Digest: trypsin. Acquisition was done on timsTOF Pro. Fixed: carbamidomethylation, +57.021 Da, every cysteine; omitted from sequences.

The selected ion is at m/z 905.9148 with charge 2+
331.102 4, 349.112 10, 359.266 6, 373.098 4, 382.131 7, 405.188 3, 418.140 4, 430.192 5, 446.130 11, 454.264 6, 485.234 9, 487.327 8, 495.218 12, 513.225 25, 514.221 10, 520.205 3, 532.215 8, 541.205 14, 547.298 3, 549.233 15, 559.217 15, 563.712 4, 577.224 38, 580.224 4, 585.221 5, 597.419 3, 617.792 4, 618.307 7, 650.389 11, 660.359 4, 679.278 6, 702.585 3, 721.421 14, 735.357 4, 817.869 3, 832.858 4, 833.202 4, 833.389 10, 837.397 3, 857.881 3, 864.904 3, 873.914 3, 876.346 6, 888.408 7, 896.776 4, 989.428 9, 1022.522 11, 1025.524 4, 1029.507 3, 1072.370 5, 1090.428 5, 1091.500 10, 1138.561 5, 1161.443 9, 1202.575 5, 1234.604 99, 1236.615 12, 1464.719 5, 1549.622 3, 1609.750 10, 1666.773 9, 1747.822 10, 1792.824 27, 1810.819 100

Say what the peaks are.
359.266,y3 +IVK
487.327,y4 +Q
650.389,y5 +Y
721.421,y6 +A
1022.522,y8 +DW
1234.604,y10 +PD
1609.750,y13 +M[Oxidation]DL
1666.773,y14 +G
349.112,b4
577.224,b6 +DL
1090.428,b10
1161.443,b11 +A
331.102,b4-H2O
446.130,b5-H2O
513.225,b6-CH4SO
559.217,b6-H2O
549.233,a6
873.914,precursor-CH4SO++
1810.819,precursor

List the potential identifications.
GSGM[Oxidation]DLPDDWAYQIVK [0.99]

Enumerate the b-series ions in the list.
b4, b6, b10 and b11.

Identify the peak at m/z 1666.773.
At m/z 1666.773: y14, corresponding to the last 14 residues (GMDLPDDWAYQIVK), charge 1+.